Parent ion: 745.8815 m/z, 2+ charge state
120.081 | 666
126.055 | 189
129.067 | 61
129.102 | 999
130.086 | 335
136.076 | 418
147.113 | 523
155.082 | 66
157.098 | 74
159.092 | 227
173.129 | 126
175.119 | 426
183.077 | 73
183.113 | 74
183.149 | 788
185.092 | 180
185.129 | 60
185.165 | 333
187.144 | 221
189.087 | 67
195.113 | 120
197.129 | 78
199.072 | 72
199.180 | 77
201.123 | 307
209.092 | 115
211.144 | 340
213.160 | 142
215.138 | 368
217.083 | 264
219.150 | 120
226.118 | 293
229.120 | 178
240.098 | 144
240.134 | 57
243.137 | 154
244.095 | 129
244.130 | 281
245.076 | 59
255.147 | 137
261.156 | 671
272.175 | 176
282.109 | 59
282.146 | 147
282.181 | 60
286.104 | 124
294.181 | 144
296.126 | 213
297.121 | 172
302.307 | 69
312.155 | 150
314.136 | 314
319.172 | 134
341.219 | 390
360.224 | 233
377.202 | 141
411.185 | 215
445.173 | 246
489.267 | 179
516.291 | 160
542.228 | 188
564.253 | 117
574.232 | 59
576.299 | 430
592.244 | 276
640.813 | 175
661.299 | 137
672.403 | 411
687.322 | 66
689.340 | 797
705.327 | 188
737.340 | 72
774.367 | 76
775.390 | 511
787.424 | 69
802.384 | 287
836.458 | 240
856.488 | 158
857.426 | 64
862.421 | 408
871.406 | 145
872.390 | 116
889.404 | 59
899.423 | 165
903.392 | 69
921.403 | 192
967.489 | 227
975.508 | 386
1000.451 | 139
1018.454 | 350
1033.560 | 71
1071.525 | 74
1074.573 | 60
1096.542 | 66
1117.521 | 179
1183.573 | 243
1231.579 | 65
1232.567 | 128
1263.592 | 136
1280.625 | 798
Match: IPPSEMFLSEVNK
Chance of being right: 99%
PTMs: none
Elemental formula: C67H107N15O21S
Calculated mass: 1489.7487 Da
Mass error: -0.1 ppm
Matched intensity: 47%
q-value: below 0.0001
Protein match: Cysteine--tRNA ligase, cytoplasmic (Cars1, Q9ER72)
Position in protein: 768-780
Precursor neutral mass: 1489.748 Da
Residues whose order the peaks leave open: none
Peak annotations:
120.08  Imm-F
129.10  y1-H2O
130.09  y1-NH3
147.11  y1
183.15  a2
211.14  b2
244.13  y2-NH3
261.16  y2
282.15  PPS internal
296.13  PSE-H2O internal
314.14  PSE internal
360.22  y3
411.19  PPSE internal
445.17  PSEM internal
489.27  y4
542.23  PPSEM internal
576.30  y5
592.24  PSEMF internal
640.81  y11 2+
689.34  y12 2+
705.33  PSEMFL internal
802.38  b7
836.46  y7
967.49  y8
1096.54  y9
1183.57  y10
1263.59  y11-NH3
1280.63  y11

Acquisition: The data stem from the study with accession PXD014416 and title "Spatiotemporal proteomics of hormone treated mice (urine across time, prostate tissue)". Source organism: Mus musculus. Recorded for this sample: material: prostate; treatment: untreated; time: 8 weeks. The digest was prepared with trypsin. Instrument used: Q Exactive. Fragmentation used: HCD.